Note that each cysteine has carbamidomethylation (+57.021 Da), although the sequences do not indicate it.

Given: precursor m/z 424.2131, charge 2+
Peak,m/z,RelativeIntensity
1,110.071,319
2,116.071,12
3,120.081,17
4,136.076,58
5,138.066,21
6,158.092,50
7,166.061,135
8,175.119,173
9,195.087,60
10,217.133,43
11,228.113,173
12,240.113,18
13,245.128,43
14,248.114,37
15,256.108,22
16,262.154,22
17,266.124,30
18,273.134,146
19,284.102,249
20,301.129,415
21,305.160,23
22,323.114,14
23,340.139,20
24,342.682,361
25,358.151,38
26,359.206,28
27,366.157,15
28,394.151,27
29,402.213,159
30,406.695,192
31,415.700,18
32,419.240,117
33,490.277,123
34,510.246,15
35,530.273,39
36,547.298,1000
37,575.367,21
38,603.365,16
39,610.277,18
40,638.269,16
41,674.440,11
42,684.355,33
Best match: YHGAPFR [very strong, 99%]
Calculated monoisotopic mass: 846.4137 Da
Error: -2.4 ppm
Backbone bonds with an ion: 5 of 6
Source protein: Guanidino acid hydrolase, mitochondrial (AGMAT, Q9BSE5)
Organism: Homo sapiens
Precursor neutral mass: 846.412 Da
Fragment matches:
175.119,y1 +R
419.240,y3 +PF
490.277,y4 +A
547.298,y5 +G
684.355,y6 +H
342.682,y6++
301.129,b2 +YH
358.151,b3 +G
158.092,y1-NH3
305.160,y2-NH3
402.213,y3-NH3
530.273,y5-NH3
340.139,b3-H2O
273.134,a2
415.700,parent-NH3++
195.087,HG internal
217.133,PF-CO internal
245.128,PF internal
266.124,HGA internal
110.071,imm. H
120.081,imm. F
136.076,imm. Y

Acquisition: Species: Homo sapiens. MS/MS fragmentation: HCD.